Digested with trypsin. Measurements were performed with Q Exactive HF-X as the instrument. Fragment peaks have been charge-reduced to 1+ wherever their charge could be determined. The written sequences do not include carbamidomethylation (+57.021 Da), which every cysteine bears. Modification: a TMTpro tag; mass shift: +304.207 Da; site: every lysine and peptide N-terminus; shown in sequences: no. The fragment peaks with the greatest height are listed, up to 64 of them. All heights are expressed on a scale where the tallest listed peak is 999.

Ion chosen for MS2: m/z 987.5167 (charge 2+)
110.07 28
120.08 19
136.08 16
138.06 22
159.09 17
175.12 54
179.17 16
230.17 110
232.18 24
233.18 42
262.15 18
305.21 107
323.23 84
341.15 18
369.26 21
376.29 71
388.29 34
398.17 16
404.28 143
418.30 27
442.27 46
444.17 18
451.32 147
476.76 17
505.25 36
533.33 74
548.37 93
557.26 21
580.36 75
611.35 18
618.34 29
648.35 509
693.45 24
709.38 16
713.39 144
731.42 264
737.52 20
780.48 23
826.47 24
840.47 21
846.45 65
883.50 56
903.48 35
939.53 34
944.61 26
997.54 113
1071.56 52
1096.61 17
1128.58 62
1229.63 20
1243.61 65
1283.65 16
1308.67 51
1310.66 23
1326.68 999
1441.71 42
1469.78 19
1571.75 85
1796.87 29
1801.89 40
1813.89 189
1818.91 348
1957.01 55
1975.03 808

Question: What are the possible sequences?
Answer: VEDPTGPQDLLGWSR
Conf.: 99%
Runners-up: none close

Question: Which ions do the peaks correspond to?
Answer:
159.09 imm(W)
175.12 y1
262.15 y2
305.21 cleaved tag
341.15 internal PQD
376.29 a1
398.17 internal GPQD
404.28 b1
505.25 y4
533.33 b2
618.34 y5
648.35 b3
731.42 y6
846.45 b5
903.48 b6
1071.56 y9
1128.58 b8
1229.63 y11
1243.61 b9
1308.67 y12-H2O
1326.68 y12
1441.71 y13
1469.78 b11

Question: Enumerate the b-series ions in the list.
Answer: b1, b2, b3, b5, b6, b8, b9 and b11.

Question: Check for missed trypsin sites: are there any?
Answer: The peptide contains none.

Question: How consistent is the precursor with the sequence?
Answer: The deviation from the calculated m/z of 987.5162 is +0.5 ppm.